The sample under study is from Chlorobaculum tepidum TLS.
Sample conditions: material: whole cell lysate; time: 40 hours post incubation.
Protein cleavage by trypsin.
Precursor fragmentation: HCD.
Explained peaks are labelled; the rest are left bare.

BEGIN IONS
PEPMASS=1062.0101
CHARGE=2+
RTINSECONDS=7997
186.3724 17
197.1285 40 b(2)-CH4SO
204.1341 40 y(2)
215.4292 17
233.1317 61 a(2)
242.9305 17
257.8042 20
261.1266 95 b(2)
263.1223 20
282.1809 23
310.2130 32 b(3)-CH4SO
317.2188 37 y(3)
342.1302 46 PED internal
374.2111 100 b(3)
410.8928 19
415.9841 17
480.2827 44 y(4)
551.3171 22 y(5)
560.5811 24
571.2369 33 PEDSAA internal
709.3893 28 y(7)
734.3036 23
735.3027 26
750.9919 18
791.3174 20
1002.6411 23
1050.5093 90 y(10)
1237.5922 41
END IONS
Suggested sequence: M[+15.9949]LLAEANQWPEDSAAYLGK
Confidence in the match: 0.90
Modified residues: oxidation on M1 | Formula: C94H143N23O31S | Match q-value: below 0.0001 | Protein: Maltokinase (treS, Q8KAR7) | Position in protein: 250-268 | Organism: Chlorobaculum tepidum